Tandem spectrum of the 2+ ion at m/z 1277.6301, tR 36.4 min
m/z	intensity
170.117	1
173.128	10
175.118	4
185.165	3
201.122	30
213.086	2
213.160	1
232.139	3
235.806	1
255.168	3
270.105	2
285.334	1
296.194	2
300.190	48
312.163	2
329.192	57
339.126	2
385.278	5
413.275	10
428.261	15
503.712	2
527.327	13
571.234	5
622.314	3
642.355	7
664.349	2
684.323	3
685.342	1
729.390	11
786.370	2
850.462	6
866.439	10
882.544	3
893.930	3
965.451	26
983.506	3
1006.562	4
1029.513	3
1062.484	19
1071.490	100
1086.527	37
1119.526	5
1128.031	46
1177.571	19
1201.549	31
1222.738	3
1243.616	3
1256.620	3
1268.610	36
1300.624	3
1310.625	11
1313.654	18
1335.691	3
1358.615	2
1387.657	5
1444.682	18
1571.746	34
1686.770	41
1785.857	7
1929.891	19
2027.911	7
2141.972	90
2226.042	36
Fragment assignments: 175.118 y1 +R, 232.139 y2 +G, 329.192 y3 +P, 428.261 y4 +V, 527.327 y5 +V, 642.355 y6 +D, 729.390 y7 +S, 866.439 y8 +H, 1029.513 y9 +Y, 1086.527 y10 +G, 1201.549 y11 +N[Deamidated], 1300.624 y12 +V, 1387.657 y13 +S, 1444.682 y14 +G, 1686.770 y17 +NGA, 1785.857 y18 +V, 1929.891 y20 +GS, 965.451 y20++, 2141.972 y22 +PD, 1071.490 y22++, 1128.031 y23++ +L, 1177.571 y24++ +V, 201.122 b2 +TV, 300.190 b3 +V, 413.275 b4 +L, 2027.911 b21, 2226.042 b23 +VV, 312.163 y3-NH3, 1062.484 y22-H2O++, 1119.526 y23-NH3++, 850.462 b9-H2O, 1335.691 b15-H2O, 173.128 a2, 385.278 a4, 1268.610 prec-H2O++, 185.165 internal VL-CO, 213.086 internal PD, 213.160 internal VL, 270.105 internal PDG, 296.194 internal VVP
What it could be:
1) TVVLPDGSVNGAGSVN[Deamidated]GYHSDVVPGR [firm]
Modifications: deamidation on N16; Theoretical neutral mass: 2553.2459 Da; Cleavages seen: 20 of 25; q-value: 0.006

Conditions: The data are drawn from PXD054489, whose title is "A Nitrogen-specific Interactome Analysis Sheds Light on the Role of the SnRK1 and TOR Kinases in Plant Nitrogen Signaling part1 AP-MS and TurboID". Derived from Arabidopsis thaliana. Experimental condition: strain: PSB-D cell culture; material: cell suspension culture cells. Protease: trypsin. Data acquired on Q Exactive.